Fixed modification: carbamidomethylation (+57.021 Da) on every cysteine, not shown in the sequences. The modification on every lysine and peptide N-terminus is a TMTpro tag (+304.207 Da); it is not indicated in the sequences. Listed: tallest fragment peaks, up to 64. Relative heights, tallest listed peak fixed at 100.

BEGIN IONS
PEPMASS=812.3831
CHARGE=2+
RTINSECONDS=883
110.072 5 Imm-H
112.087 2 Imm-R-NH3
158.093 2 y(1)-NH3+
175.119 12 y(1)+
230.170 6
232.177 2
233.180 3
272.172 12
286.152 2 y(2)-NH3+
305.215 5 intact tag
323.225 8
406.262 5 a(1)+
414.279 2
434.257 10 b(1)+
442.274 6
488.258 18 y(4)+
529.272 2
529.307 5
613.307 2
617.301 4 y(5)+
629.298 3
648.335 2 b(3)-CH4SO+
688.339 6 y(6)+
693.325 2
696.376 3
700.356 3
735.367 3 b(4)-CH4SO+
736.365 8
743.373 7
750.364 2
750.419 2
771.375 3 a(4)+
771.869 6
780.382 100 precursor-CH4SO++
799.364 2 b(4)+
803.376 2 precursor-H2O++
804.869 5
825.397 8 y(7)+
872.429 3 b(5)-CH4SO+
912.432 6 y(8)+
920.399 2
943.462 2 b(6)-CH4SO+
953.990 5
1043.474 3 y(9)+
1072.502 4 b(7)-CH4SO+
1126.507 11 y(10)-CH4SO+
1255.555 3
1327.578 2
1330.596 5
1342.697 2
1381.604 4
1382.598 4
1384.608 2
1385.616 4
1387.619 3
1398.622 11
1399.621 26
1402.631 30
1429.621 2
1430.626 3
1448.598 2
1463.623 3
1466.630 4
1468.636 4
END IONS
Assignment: EM(ox)MSHAEGQQR (confidence 90%) / EMM(ox)SHAEGQQR (confidence 5%)
These differ only in where the modification sits.
Molecular formula: C58[13C]7H107N19[15N]2O23S2; Theoretical neutral mass: 1622.7466 Da; Precursor mass error: +3.1 ppm; Intensity explained: 51%; Backbone bonds with an ion: 8 of 10; Taxon: Homo sapiens; Measured neutral mass: 1622.752 Da

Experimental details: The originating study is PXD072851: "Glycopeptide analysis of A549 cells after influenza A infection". Cells lysed in strong lysis buffer, trypsin digestion, TMT labelling, glycopeptide enrichment with phenylboronic acid beads (glyco proteome), off-line pre-fractionation, nano-LC-MS/MS on Orbitrap (Q Exactive Plus / Exploris 480). Recorded for this sample: organism: Homo sapiens; influenza A virus; strain: A549; material: cells; fraction: F13. Enzyme: trypsin. The fragmentation method was HCD.